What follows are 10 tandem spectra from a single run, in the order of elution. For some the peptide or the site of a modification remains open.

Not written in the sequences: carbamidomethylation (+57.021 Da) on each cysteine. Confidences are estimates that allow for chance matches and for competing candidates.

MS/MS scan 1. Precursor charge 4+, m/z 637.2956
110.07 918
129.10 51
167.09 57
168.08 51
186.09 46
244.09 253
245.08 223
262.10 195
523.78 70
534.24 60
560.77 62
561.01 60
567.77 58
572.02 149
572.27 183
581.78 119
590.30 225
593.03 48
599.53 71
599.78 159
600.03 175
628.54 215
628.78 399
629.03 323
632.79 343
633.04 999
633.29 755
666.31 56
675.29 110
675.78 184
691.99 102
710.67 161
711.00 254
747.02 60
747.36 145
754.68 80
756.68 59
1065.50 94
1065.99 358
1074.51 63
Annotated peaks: 110.07 [Imm-H]; 168.08 [b2-H2O]; 186.09 [b2]; 244.09 [y2-H2O]; 245.08 [y2-NH3]; 262.10 [y2]; 534.24 [b5-NH3]; 581.78 [y12-NH3 2+]; 590.30 [y12 2+]; 632.79 [p-H2O 4+]; 633.04 [p-NH3 4+]; 633.29 [p-NH3 4+ isotope]; 675.29 [b12-H2O 2+]; 675.78 [b12-NH3 2+]; 754.68 [y21 3+]; 1065.50 [y11-NH3]; 1065.99 [b21-NH3 2+]; 1074.51 [b21 2+]
Peptide: QGVEHEASRDEEPRLTGGAAGHQD
Match confidence: 60%

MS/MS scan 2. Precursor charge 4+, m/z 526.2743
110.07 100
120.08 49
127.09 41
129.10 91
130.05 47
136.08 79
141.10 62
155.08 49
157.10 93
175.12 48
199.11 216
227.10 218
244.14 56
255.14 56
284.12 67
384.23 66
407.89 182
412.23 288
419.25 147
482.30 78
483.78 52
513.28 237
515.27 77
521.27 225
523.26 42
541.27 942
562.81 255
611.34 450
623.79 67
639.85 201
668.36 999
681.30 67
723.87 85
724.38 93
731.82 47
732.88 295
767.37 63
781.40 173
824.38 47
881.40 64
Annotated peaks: 127.09 [GP-CO internal]; 155.08 [GP internal]; 175.12 [y1]; 199.11 [EP-CO internal]; 227.10 [EP internal]; 244.14 [b2]; 255.14 [y2-NH3]; 284.12 [PEG internal]; 384.23 [a4]; 407.89 [y12 3+]; 412.23 [b4]; 419.25 [y8 2+]; 482.30 [y4]; 483.78 [y9 2+]; 513.28 [a5]; 521.27 [y16 3+]; 523.26 [b5-H2O]; 541.27 [b5]; 562.81 [y11 2+]; 611.34 [y12 2+]; 639.85 [y13 2+]; 668.36 [y14 2+]; 723.87 [y15-H2O 2+]; 724.38 [y15-H2O 2+ isotope]; 732.88 [y15 2+]; 767.37 [b7]; 781.40 [y16 2+]; 824.38 [b8]; 881.40 [b9]
Peptide: RSPAEPEGGPASEGAARPLPR
Match confidence: 99%

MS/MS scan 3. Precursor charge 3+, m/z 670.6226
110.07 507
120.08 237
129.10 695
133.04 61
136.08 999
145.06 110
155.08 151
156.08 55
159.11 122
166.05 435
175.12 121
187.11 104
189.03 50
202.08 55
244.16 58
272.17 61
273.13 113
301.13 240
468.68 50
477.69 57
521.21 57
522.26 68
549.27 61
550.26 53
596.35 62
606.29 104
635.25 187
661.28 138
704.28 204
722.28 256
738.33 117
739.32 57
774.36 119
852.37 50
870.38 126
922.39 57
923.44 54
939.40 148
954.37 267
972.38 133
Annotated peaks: 110.07 [Imm-H]; 136.08 [Imm-Y]; 159.11 [SV-CO internal]; 166.05 [y1]; 187.11 [SV internal]; 202.08 [NS internal]; 273.13 [a2]; 301.13 [b2]; 477.69 [b8-H2O 2+]; 521.21 [b4]; 522.26 [y4]; 635.25 [b5]; 704.28 [b6-H2O]; 722.28 [b6]; 738.33 [y6]; 852.37 [y7]; 922.39 [y8-NH3]; 939.40 [y8]; 954.37 [b8-H2O]; 972.38 [b8]
Peptide: HYGYNSYSVSNSEKDIM[+15.9949]
Match confidence: 99%

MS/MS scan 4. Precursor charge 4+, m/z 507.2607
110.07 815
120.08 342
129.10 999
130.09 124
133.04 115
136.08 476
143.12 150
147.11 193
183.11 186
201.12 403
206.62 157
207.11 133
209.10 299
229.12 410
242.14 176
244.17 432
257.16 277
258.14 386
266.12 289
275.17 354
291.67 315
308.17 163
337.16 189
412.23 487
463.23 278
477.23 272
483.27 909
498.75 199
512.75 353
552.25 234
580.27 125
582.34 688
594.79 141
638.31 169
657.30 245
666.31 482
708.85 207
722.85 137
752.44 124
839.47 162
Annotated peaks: 110.07 [Imm-H]; 129.10 [y1-H2O]; 130.09 [y1-NH3]; 133.04 [Imm-C(cam)]; 136.08 [Imm-Y]; 147.11 [y1]; 201.12 [a2]; 206.62 [y3 2+]; 209.10 [HA internal]; 229.12 [b2]; 242.14 [y4 2+]; 257.16 [y2-H2O]; 258.14 [y2-NH3]; 266.12 [HQ internal]; 275.17 [y2]; 291.67 [y5 2+]; 308.17 [VAH internal]; 337.16 [AHQ internal]; 412.23 [y3]; 477.23 [b8 2+]; 483.27 [y4]; 512.75 [b9 2+]; 582.34 [y5]; 657.30 [b12-H2O 2+]; 666.31 [b12 2+]; 722.85 [b13 2+]; 752.44 [y7]; 839.47 [y8]
Peptide: LDLKECGHAYSGIVAHQK
Match confidence: 99%

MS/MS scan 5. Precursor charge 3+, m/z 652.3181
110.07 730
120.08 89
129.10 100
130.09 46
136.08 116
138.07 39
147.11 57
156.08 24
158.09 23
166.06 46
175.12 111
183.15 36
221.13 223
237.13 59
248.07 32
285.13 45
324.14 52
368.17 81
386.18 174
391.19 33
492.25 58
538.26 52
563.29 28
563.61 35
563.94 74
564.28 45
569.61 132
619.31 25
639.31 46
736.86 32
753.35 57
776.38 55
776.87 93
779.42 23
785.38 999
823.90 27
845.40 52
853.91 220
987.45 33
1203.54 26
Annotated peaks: 110.07 [Imm-H]; 120.08 [Imm-F]; 136.08 [Imm-Y]; 158.09 [y1-NH3]; 175.12 [y1]; 221.13 [a2]; 285.13 [FH internal]; 368.17 [b3-H2O]; 386.18 [b3]; 391.19 [y3]; 538.26 [y4]; 569.61 [y14 3+]; 639.31 [y5]; 736.86 [y12 2+]; 753.35 [y6]; 776.38 [y13-H2O 2+]; 776.87 [y13-NH3 2+]; 785.38 [y13 2+]; 845.40 [y14-NH3 2+]; 853.91 [y14 2+]; 987.45 [y8]
Peptide: TFHPLRSEAYNTFSER
Match confidence: 99%

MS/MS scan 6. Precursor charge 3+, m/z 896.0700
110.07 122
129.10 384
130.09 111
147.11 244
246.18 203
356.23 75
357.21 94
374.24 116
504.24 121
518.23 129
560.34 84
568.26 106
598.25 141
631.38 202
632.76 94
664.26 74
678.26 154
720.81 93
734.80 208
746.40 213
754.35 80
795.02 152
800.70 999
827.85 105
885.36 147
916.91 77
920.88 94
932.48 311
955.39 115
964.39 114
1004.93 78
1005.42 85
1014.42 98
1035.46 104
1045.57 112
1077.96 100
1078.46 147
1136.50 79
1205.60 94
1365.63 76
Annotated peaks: 110.07 [Imm-H]; 129.10 [y1-H2O]; 130.09 [y1-NH3]; 147.11 [y1]; 246.18 [y2]; 356.23 [y3-H2O]; 357.21 [y3-NH3]; 374.24 [y3]; 560.34 [y5]; 631.38 [y6]; 746.40 [y7]; 800.70 [y20 3+]; 916.91 [y15 2+]; 932.48 [y8]; 1045.57 [y9]; 1136.50 [y19 2+]; 1205.60 [y10]; 1365.63 [y11]
Peptide: [+43.0058]-SRKACAHWSGHCCLWDASVQVK
Match confidence: 90%

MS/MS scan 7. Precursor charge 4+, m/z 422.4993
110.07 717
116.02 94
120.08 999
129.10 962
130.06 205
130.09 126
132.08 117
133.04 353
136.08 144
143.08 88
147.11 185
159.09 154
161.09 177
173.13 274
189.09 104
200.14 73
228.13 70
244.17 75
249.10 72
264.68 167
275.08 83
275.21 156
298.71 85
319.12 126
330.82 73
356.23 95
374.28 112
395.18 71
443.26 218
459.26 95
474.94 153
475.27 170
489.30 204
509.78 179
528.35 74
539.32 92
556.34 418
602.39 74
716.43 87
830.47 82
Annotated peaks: 129.10 [y1-H2O]; 130.09 [y1-NH3]; 147.11 [y1]; 173.13 [a2]; 275.21 [y2]; 356.23 [LKN internal]; 374.28 [y3]; 443.26 [b4]; 459.26 [y8 2+]; 489.30 [y4]; 509.78 [y9 2+]; 528.35 [a5]; 539.32 [b5-NH3]; 556.34 [b5]; 602.39 [y5]; 716.43 [y6]; 830.47 [y7]
Peptide: SLKNILTSNNIDVKK
Match confidence: 99%

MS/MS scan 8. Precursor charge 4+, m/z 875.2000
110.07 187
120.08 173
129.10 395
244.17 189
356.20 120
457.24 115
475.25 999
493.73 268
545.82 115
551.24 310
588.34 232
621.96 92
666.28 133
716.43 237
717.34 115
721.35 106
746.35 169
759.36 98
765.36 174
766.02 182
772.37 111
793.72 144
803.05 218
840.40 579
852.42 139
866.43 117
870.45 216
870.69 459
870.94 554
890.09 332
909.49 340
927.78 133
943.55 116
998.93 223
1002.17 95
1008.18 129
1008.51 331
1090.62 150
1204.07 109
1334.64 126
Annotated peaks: 110.07 [Imm-H]; 120.08 [Imm-F]; 129.10 [y1-H2O]; 356.20 [b6 2+]; 457.24 [y5-H2O]; 475.25 [y5]; 493.73 [b8 2+]; 545.82 [y10 2+]; 551.24 [b9 2+]; 588.34 [y6]; 621.96 [b16 3+]; 716.43 [y7]; 717.34 [b19 3+]; 721.35 [b12 2+]; 746.35 [b20 3+]; 765.36 [b21 3+]; 803.05 [b22 3+]; 840.40 [b14 2+]; 870.45 [p-H2O 4+]; 870.69 [p-NH3 4+]; 870.94 [p-NH3 4+ isotope]; 890.09 [b24 3+]; 909.49 [y18 2+]; 927.78 [b25 3+]; 943.55 [y9]; 1008.18 [b27 3+]; 1008.51 [b27 3+ isotope]; 1090.62 [y10]; 1204.07 [b22 2+]; 1334.64 [b24 2+]
Peptide: SRPVRDCDDVLQTHPSGTQSGIFNIKLPGSSK via the M+1 peak
Match confidence: 90%

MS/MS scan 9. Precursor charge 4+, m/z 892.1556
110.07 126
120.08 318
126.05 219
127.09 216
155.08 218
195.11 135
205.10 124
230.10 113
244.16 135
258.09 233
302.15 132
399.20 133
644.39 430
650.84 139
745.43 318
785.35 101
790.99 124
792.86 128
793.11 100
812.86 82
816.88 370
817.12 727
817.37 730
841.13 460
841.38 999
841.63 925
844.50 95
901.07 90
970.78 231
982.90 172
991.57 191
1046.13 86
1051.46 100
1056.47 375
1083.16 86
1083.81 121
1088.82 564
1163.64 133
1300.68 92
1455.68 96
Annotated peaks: 110.07 [Imm-H]; 120.08 [Imm-F]; 205.10 [b2]; 302.15 [b3]; 399.20 [b4]; 644.39 [y5]; 650.84 [y11 2+]; 745.43 [y6]; 816.88 [y27 4+]; 817.12 [y27 4+ isotope]; 817.37 [y27 4+ 2nd isotope]; 841.13 [y28 4+]; 841.38 [y28 4+ isotope]; 841.63 [y28 4+ 2nd isotope]; 844.50 [y7]; 970.78 [y24 3+]; 991.57 [y8]; 1056.47 [y26 3+]; 1088.82 [y27 3+]; 1300.68 [y11]; 1455.68 [y24 2+]
Peptide: FGPPPCPDYEFRENCGLNDHGDFVTPPFRK
Match confidence: 90%

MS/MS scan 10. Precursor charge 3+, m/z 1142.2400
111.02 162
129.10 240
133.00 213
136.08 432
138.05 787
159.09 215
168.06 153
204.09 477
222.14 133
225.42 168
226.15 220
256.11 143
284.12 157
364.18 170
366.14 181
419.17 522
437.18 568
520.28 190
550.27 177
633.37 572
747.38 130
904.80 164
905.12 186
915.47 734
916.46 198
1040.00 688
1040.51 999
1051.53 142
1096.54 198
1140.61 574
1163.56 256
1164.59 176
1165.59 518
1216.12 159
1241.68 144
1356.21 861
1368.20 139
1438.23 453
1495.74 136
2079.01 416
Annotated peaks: 136.08 [Imm-Y]; 159.09 [Imm-W]; 226.15 [PK internal]; 256.11 [b2-H2O]; 364.18 [SYL internal]; 419.17 [b3-H2O]; 437.18 [b3]; 550.27 [b4]; 747.38 [y6]; 915.47 [y8]; 1040.51 [y19 2+]; 1140.61 [y10]; 1165.59 [y21 2+]; 1216.12 [y22 2+]; 1241.68 [y11]; 1438.23 [y26 2+]
Peptide: WSYLYPLATHIPN[+0.9840]SGSFTFTPKPAPPSYQR
Match confidence: 90%

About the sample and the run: Species: Homo sapiens. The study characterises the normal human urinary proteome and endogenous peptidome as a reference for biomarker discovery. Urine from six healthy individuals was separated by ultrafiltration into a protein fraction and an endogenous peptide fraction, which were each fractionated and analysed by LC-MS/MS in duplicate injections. Conditions of this sample: material: urine; clinical group: healthy; extract: protein fraction (ultrafiltration retentate, digested); fraction: fraction 7-9; method: LC-MS/MS, Q Exactive. How were the ions fragmented? By HCD.